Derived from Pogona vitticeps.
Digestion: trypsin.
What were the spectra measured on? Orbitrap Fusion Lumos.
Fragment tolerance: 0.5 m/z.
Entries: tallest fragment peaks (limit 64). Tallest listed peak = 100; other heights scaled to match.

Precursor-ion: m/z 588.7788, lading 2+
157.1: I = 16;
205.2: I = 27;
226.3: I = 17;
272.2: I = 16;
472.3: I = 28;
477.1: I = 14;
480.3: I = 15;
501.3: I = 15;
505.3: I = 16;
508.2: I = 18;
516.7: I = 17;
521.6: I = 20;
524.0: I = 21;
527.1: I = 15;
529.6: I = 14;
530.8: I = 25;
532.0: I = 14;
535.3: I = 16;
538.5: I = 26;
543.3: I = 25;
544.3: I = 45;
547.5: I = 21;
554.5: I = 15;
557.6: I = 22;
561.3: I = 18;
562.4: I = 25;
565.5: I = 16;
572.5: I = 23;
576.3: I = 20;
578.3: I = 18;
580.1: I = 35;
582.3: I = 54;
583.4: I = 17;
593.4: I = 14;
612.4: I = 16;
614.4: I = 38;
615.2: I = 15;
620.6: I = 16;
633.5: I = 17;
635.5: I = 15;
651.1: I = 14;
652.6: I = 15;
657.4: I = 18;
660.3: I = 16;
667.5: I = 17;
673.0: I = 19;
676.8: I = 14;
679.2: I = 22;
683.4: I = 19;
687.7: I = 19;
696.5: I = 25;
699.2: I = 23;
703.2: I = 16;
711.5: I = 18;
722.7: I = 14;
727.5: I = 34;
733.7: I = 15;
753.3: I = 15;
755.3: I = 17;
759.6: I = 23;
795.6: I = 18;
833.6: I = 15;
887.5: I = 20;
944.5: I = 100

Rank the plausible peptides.
TMGC(+57.02)LAATHSK (99%)

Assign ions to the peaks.
472.3: y4
543.3: y5
614.4: y6
727.5: y7
887.5: y8
944.5: y9
538.5: y10(2+)
272.2: b3-18
205.2: a2
580.1: precursor-18(2+)
615.2: y6+i

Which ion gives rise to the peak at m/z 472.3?
m/z 472.3 is identified as y4, representing the last 4 residues (THSK), charge 1+.